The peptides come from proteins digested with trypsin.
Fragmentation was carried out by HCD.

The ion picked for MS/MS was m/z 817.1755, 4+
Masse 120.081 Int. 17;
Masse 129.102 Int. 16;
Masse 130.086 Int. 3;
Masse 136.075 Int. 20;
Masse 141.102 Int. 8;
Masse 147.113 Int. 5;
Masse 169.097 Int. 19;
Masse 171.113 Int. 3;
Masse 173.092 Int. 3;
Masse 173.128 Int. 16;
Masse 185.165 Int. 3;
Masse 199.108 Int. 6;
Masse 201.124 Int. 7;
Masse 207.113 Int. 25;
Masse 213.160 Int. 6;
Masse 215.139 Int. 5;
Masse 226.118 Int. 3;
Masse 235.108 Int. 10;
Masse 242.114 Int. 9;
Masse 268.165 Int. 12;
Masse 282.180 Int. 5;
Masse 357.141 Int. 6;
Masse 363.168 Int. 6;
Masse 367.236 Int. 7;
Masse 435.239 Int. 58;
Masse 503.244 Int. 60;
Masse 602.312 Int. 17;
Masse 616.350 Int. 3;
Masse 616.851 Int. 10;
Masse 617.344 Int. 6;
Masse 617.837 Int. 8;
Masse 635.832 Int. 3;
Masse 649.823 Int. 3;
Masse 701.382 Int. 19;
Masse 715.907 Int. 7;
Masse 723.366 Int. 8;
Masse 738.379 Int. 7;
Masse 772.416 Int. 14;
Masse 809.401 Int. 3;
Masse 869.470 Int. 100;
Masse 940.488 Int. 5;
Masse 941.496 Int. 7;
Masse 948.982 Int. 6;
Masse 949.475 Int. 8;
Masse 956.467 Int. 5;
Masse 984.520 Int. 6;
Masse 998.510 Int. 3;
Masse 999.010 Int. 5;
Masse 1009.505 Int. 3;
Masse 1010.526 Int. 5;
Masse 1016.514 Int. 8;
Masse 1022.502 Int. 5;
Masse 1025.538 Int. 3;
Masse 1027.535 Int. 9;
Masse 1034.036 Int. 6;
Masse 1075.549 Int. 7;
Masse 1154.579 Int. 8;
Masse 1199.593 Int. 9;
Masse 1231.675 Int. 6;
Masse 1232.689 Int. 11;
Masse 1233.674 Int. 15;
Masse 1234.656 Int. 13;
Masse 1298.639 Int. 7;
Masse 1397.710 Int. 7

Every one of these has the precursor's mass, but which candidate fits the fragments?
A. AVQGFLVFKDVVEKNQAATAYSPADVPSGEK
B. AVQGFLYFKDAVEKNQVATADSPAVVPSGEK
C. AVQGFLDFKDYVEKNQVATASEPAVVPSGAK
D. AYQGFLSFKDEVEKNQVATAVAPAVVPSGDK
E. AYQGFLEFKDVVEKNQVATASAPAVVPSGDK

AYQGFLEFKDVVEKNQVATASAPAVVPSGDK, choice E. b and y ions that find a matching peak: 3 for A, 3 for B, 3 for C, 9 for D and 19 for E.

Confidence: 99%
Ion assignments: 120.081 is immonium F | 129.102 is y1-18 | 130.086 is y1-17 | 136.075 is immonium Y | 141.102 is AP-28 internal | 147.113 is y1 | 169.097 is AP internal | 171.113 is VA internal | 173.092 is AT internal | 207.113 is a2 | 235.108 is b2 | 242.114 is PSG internal | 268.165 is PAV internal | 357.141 is PSGD internal | 363.168 is b3 | 367.236 is PAVV internal | 435.239 is y9^2 | 503.244 is y5 | 602.312 is y6 | 635.832 is y14^2 | 649.823 is b11^2 | 701.382 is y7 | 723.366 is b19^3 | 772.416 is y8 | 869.470 is y9 | 948.982 is b16^2 | 984.520 is y20^2 | 998.510 is b17^2 | 999.010 is b17^2 isotope | 1010.526 is y11-17 | 1027.535 is y11 | 1034.036 is b18^2 | 1075.549 is b19-18^2 | 1154.579 is b21-18^2 | 1298.639 is b11 | 1397.710 is b12